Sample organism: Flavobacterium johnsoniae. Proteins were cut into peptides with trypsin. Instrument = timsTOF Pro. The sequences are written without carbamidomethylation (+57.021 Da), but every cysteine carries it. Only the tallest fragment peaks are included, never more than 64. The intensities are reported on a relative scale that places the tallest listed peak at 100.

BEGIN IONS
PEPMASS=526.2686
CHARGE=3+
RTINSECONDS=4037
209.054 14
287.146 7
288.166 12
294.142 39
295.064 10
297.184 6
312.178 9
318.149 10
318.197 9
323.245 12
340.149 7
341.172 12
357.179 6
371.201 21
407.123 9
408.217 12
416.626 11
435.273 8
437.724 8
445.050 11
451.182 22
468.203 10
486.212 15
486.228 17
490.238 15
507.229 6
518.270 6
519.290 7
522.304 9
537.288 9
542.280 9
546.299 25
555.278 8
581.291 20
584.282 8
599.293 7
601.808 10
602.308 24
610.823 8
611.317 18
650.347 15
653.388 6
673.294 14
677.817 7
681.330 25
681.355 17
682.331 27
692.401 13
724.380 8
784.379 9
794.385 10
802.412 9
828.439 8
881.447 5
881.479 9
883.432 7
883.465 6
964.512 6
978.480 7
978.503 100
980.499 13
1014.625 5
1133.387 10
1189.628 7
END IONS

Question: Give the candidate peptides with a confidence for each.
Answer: ENIEIPSIYFSHK
Chance of being right: 99%

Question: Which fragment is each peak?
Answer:
340.149  b3-NH3
341.172  y5(2+)
357.179  b3
371.201  y3
468.203  b4-H2O
486.212  b4
518.270  y4
537.288  y9-H2O(2+)
546.299  y9(2+)
581.291  b5-H2O
599.293  b5
601.808  y10-H2O(2+)
602.308  y10-NH3(2+)
610.823  y10(2+)
681.330  y5
724.380  y12(2+)
881.447  y7
978.503  y8